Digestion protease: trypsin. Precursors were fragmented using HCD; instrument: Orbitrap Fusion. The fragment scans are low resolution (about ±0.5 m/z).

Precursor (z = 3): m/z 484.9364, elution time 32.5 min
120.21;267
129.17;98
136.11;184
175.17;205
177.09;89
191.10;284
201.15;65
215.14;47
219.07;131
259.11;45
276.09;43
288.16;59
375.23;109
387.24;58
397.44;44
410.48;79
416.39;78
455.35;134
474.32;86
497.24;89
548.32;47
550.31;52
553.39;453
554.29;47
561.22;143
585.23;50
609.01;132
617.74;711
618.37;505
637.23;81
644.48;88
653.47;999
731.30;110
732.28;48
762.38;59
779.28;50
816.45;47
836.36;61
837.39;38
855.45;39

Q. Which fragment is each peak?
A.
653.47 y11^2+
617.74 y10^2+
553.39 y9^2+
191.10 a2
120.21 immonium F
175.17 y1
136.11 immonium Y
609.01 y10-18^2+
219.07 b2
375.23 y3
497.24 y8^2+
644.48 y11-18^2+
474.32 y4
637.23 y5
201.15 b2-18
836.36 y7
816.45 b7
259.11 y2-17
276.09 y2
837.39 y7 iso1

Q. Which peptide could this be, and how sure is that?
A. FAELRAQYVVTR
Match probability: 99%
Also possible: none close

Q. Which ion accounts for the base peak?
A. m/z 653.47 = y11^2+; the last 11 residues (AELRAQYVVTR), charge 2+.

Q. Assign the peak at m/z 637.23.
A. The peak at m/z 637.23 is y5: the last 5 residues (YVVTR), charge 1+.

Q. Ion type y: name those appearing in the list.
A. y1, y2, y3, y4, y5, y7, y8, y9, y10 and y11.

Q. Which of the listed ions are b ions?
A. b2 and b7.